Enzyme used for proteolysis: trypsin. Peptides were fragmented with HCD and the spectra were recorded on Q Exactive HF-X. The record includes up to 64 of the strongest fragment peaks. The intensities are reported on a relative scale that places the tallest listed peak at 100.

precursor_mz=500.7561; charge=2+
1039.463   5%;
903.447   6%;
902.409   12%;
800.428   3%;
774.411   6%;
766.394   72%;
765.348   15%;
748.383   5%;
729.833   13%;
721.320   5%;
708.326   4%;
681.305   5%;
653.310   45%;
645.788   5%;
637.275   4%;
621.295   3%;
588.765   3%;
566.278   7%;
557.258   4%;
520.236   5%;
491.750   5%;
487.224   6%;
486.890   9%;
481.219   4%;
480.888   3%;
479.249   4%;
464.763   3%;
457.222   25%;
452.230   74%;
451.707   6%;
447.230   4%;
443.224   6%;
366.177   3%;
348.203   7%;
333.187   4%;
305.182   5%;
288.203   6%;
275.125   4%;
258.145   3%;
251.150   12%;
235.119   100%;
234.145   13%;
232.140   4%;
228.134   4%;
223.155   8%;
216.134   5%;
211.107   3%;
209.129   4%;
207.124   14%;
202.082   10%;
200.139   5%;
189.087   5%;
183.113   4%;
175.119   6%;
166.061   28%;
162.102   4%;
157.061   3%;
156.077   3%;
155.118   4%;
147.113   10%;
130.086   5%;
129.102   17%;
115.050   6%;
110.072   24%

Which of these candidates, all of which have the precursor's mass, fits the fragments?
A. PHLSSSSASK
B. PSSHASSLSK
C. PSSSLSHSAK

(A)

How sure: secure
Fragment ions:
H immonium	110.072
y1-18	129.102
y1-17	130.086
y1	147.113
a2	207.124
y2-18	216.134
internal-HL-28	223.155
y2	234.145
b2	235.119
internal-HL	251.150
y3	305.182
b3	348.203
y9-18^2	443.224
y9^2	452.230
y5	479.249
precursor-18^2	491.750
y6	566.278
y7	653.310
y8-18	748.383
y8	766.394
y9	903.447
Probable co-eluting peptide: GGSNLNPANHHHGSSSNTGR/4 at m/z 500.98, with b2 115.050, y1 175.119, b3 202.082, y2 232.140, y3 333.187, y4 447.230, y6 621.295, y7 708.326, y8 765.348, y9 902.409, y10 1039.463